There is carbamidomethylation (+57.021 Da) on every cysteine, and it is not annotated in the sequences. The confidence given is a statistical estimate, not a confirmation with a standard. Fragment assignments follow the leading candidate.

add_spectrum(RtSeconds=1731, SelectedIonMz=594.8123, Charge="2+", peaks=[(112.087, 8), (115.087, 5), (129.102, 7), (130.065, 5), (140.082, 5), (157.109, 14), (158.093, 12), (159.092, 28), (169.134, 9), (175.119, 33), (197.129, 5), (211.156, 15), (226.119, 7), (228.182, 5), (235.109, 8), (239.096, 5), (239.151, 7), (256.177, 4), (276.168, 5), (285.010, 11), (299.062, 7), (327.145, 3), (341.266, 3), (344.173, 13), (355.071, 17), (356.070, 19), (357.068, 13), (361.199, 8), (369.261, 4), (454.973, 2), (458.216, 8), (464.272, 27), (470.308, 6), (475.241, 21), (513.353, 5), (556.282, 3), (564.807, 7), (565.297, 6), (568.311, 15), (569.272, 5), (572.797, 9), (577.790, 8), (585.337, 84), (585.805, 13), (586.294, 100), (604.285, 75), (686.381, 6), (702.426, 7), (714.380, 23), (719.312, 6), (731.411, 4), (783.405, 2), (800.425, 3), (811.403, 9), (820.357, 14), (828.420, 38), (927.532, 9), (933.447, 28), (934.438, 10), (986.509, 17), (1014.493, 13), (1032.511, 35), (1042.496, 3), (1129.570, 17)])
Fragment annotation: 175.119 y1 | 361.199 y2 | 475.241 y3 | 604.285 y4 | 719.312 y5 | 820.357 y6 | 933.447 y7 | 1032.511 y8 | 256.177 b2 | 369.261 b3 | 470.308 b4 | 585.337 b5 | 714.380 b6 | 828.420 b7 | 1014.493 b8 | 157.109 y1-H2O | 158.093 y1-NH3 | 344.173 y2-NH3 | 458.216 y3-NH3 | 239.151 b2-NH3 | 568.311 b5-NH3 | 811.403 b7-NH3 | 228.182 a2 | 341.266 a3 | 686.381 a6 | 800.425 a7 | 986.509 a8 | 585.805 prec-H2O++ | 586.294 prec-NH3++ | 112.087 imm. R-NH3 | 159.092 imm. W
Best hit: RVITDENWR - 0.99
Chemical formula: C51H81N17O16; Matched intensity: 71%; Backbone bonds with an ion: 8 of 8; Protein match: Thioredoxin-related transmembrane protein 1 (TMX1, Q9H3N1); Residues: 32-40; Organism: Homo sapiens; Observed mass: 1187.610 Da

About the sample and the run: The specimen is from Homo sapiens. Ions fragmented via HCD.